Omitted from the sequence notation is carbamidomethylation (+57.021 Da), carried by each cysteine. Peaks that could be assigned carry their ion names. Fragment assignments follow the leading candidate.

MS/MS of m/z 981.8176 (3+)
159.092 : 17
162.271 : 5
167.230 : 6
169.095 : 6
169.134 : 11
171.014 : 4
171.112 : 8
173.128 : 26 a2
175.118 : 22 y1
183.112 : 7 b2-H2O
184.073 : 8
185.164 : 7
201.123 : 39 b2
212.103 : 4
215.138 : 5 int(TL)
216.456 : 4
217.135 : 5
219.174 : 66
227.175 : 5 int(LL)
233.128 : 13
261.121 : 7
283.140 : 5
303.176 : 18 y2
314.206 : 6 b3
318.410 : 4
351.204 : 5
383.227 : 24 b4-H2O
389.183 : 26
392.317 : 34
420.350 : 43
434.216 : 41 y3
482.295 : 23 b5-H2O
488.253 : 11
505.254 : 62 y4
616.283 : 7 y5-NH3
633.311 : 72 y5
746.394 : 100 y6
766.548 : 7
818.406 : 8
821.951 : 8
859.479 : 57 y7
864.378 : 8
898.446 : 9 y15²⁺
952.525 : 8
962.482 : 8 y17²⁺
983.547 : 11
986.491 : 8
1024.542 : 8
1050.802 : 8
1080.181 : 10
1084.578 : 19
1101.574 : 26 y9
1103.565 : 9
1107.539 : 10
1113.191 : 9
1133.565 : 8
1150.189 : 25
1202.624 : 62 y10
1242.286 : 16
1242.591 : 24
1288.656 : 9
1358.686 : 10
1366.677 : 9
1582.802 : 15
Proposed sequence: SLLSVFEEDAGTLTDYTNQLLQAMQR
Chance of being right: 99%
PTMs: none
Molecular formula: C127H203N33O45S
Calculated monoisotopic mass: 2942.4332 Da
Mass error: -0.7 ppm
Matched intensity: 53%
Bond coverage: 13 of 25
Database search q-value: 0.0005
Source protein: DCC-interacting protein 13-beta (APPL2, Q8NEU8)
Location: 21-46
Residues whose order the peaks leave open: S1-L2, S4-D9, A10-G11, T12-Y16, N18-Q19

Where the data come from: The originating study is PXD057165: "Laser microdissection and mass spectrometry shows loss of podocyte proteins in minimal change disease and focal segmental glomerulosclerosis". organism=Homo sapiens. Experimental condition: material: kidney glomeruli (laser-microdissected, FFPE biopsy); clinical group: membranous nephropathy. Digestion was done with trypsin. Recorded on Q Exactive.